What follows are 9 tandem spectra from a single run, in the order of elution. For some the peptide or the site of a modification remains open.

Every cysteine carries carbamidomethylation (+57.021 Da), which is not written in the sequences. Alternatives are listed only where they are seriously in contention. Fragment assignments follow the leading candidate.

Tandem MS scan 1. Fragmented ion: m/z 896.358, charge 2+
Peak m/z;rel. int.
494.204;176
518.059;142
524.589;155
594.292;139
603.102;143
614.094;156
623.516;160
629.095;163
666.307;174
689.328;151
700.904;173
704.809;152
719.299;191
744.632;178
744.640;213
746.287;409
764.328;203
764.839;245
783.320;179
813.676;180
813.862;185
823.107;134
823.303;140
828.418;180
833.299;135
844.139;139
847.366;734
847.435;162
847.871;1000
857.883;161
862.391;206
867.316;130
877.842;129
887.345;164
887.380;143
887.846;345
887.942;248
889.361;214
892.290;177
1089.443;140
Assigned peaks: 764.328 y12(2+), 494.204 b4, 823.303 b13(2+), 704.809 y11-H2O(2+), 847.366 parent-H3PO4(2+), 887.345 parent-H2O(2+), 887.846 parent-NH3(2+), 847.871 parent-H3PO4(2+) 13C
Peptide call: S[Phospho]PTKT[Phospho]DPKNEEEEK
Confidence: tentative, 45%
Competing matches: S[Phospho]PT[Phospho]KTDPKNEEEEK (speculative, 15%)
The fragments leave the site open.
Measured neutral mass: 1790.701 Da

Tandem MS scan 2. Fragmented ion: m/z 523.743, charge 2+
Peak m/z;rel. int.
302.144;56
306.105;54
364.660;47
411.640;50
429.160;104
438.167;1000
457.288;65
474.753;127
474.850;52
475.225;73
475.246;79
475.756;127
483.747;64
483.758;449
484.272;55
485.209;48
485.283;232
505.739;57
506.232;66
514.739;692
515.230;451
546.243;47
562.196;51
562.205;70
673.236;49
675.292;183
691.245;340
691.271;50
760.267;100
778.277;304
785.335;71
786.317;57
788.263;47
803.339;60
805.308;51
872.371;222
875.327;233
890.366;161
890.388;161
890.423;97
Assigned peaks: 562.205 y4, 675.292 y5 +I, 803.339 y6 +Q, 890.366 y7 +S, 485.283 b4, 364.660 b5(2+) +Y[Phospho], 785.335 b6 +G, 872.371 b7 +S, 302.144 y3-NH3, 786.317 y6-NH3, 457.288 a4, 474.753 parent-H3PO4(2+), 514.739 parent-H2O(2+), 515.230 parent-NH3(2+)
Peptide call: RSQIY[Phospho]GSR
Confidence: firm, 99%
Mods: phosphorylation on Y5
Source protein: X-ray repair cross-complementing protein 6 (XRCC6, P12956)
Measured neutral mass: 1045.471 Da

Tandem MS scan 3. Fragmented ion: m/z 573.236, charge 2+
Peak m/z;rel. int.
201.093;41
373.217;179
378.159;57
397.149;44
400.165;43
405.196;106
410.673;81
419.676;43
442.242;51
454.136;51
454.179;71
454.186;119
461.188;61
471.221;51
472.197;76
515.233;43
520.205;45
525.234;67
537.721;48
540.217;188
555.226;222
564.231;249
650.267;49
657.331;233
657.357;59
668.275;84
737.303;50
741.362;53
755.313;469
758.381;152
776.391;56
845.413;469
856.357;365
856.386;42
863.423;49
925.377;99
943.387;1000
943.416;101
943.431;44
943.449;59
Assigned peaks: 373.217 y3 +PTR, 540.217 y4 +S[Phospho], 668.275 y5 +Q, 755.313 y6 +S, 378.159 y6(2+), 856.357 y7 +T, 943.387 y8 +S, 472.197 y8(2+), 537.721 y9(2+) +M, 442.242 y4-H3PO4, 650.267 y5-H2O, 657.331 y6-H3PO4, 737.303 y6-H2O, 758.381 y7-H3PO4, 419.676 y7-H2O(2+), 845.413 y8-H3PO4, 925.377 y8-H2O, 564.231 parent-H2O(2+)
Peptide call: AMSTSQS[Phospho]PTR
Confidence: firm, 98%
Mods: phosphorylation on S7
Source protein: Zinc finger protein with KRAB and SCAN domains 8 (ZKSCAN8, Q15776)
Measured neutral mass: 1144.457 Da

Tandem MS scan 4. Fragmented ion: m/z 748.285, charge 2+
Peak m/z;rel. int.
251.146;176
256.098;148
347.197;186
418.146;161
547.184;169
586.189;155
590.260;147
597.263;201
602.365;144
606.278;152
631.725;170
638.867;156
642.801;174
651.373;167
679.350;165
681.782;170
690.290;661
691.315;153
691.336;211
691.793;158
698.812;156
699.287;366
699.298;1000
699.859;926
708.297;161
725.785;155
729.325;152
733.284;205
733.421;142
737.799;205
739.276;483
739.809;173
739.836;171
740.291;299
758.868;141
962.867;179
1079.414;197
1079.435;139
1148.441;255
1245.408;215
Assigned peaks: 1245.408 y10, 251.146 b2 +HL, 418.146 b3 +S[Phospho], 547.184 b4 +E, 699.298 parent-H3PO4(2+), 739.276 parent-H2O(2+)
Peptide call: HLS[Phospho]EGTNSY[Phospho]ATR
Confidence: speculative, 35%
Competing matches: HLS[Phospho]EGTNS[Phospho]YATR (speculative, 20%); HLS[Phospho]EGT[Phospho]NSYATR (speculative, 10%); HLSEGTNS[Phospho]Y[Phospho]ATR (speculative, 10%)
The fragments leave the site open.
Measured neutral mass: 1494.555 Da

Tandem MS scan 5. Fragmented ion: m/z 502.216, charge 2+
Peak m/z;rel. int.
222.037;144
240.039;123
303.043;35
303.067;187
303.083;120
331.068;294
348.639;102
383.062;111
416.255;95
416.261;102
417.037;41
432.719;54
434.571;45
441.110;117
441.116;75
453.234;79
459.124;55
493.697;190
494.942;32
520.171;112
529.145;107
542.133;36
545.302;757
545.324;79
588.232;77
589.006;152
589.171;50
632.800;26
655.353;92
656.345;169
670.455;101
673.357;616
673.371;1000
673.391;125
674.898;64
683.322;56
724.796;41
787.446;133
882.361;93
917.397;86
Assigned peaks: 416.261 y4, 545.302 y5 +E, 673.357 y6 +Q, 331.068 b2 +SY[Phospho], 459.124 b3 +Q, 655.353 y6-H2O, 441.116 b3-H2O, 493.697 parent-NH3(2+)
Peptide call: SY[Phospho]QEGLAR
Confidence: good, 90%
Mods: phosphorylation on Y2
Source protein: Protein AAR2 homolog (AAR2, Q9Y312)
Measured neutral mass: 1002.417 Da

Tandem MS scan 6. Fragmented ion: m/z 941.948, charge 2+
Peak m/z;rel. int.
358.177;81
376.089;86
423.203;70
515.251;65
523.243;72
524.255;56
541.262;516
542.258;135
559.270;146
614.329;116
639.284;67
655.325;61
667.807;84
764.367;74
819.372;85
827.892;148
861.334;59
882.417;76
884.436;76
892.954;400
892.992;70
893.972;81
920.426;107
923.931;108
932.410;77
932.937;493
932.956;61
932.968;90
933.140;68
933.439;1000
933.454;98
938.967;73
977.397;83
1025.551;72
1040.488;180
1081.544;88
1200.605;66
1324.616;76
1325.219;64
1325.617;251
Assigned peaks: 639.284 y5, 1324.616 y12, 827.892 y15(2+) +QTT, 559.270 b5, 819.372 y15-NH3(2+), 541.262 b5-H2O, 892.954 parent-H3PO4(2+), 932.937 parent-H2O(2+), 933.439 parent-NH3(2+)
Peptide call: EVQTTPSTASNKVS[Phospho]PEK
Confidence: speculative, 35%
Competing matches: EVQTTPS[Phospho]TASNKVSPEK (speculative, 10%); EVQTTPSTAS[Phospho]NKVSPEK (speculative, 5%); EVQTTPST[Phospho]ASNKVSPEK (speculative, 5%)
The fragments leave the site open.
Measured neutral mass: 1881.881 Da

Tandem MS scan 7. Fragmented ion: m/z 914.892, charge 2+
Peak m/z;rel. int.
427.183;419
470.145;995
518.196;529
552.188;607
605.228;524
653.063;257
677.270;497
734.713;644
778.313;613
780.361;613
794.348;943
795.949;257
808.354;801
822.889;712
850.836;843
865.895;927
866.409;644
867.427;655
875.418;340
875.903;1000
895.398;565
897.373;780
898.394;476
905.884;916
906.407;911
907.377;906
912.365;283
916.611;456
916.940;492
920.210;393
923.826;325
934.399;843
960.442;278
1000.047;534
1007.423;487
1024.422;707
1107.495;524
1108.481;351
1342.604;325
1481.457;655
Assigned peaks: 518.196 y3 +Y[Phospho]QK, 605.228 y4 +S, 934.399 y7 +ESI, 1342.604 y11, 895.398 b8, 1024.422 b9 +E, 470.145 b4-NH3, 1007.423 b9-NH3, 865.895 parent-H3PO4(2+), 905.884 parent-H2O(2+)
Peptide call: NQEDVHTAESISY[Phospho]QK
Confidence: good, 85%
Mods: phosphorylation on Y13
Source protein: Centlein (CNTLN, Q9NXG0)
Measured neutral mass: 1827.769 Da

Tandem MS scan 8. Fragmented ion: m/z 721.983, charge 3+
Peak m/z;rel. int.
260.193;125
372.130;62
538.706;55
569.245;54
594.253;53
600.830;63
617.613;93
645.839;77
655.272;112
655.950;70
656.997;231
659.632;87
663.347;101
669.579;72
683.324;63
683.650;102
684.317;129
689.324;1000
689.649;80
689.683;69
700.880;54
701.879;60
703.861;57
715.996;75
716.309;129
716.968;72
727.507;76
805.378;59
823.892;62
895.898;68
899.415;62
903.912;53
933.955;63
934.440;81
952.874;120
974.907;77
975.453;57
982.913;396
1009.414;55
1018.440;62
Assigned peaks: 260.193 y2 +LK, 684.317 y12(2+), 655.272 y17(3+), 952.874 b17(2+), 1009.414 b18(2+) +L, 689.324 parent-H3PO4(3+), 716.309 parent-NH3(3+)
Peptide call: TVS[Phospho]DNSLSNS[Phospho]RGEGKPDLK
Confidence: speculative, 15%
Competing matches: TVS[Phospho]DNSLS[Phospho]NSRGEGKPDLK (speculative, 15%); TVSDNS[Phospho]LSNS[Phospho]RGEGKPDLK (speculative, 5%); TVSDNS[Phospho]LS[Phospho]NSRGEGKPDLK (speculative, 5%)
The fragments leave the site open.
Measured neutral mass: 2162.927 Da

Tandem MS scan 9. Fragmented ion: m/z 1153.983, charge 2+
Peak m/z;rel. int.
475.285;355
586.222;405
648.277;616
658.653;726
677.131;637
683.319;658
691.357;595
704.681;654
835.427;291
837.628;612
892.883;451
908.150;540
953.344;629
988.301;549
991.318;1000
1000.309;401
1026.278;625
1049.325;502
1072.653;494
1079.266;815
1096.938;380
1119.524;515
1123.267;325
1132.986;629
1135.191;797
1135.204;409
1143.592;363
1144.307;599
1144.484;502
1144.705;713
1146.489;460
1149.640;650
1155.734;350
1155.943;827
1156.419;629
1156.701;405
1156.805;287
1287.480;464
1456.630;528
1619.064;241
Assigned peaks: 475.285 y5, 691.357 y7 +DT, 835.427 y9 +GS, 1287.480 b14, 648.277 b9-H2O
Peptide call: GPGPEGGGGGSYFS[Phospho]GQGSDTGASLK
Confidence: tentative, 40%
Competing matches: GPGPEGGGGGS[Phospho]YFSGQGSDTGASLK (speculative, 15%)
The fragments leave the site open.
Measured neutral mass: 2305.951 Da

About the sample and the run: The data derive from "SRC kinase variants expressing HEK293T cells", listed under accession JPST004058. Taxon: Homo sapiens. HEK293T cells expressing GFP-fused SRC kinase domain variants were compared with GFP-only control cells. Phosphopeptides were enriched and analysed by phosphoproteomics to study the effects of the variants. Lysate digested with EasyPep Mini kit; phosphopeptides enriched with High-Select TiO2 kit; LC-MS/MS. Conditions of this sample: strain: HEK293T; material: cell lysate; extract: TiO2 phosphopeptide enrichment. Peptides were produced with trypsin as the protease.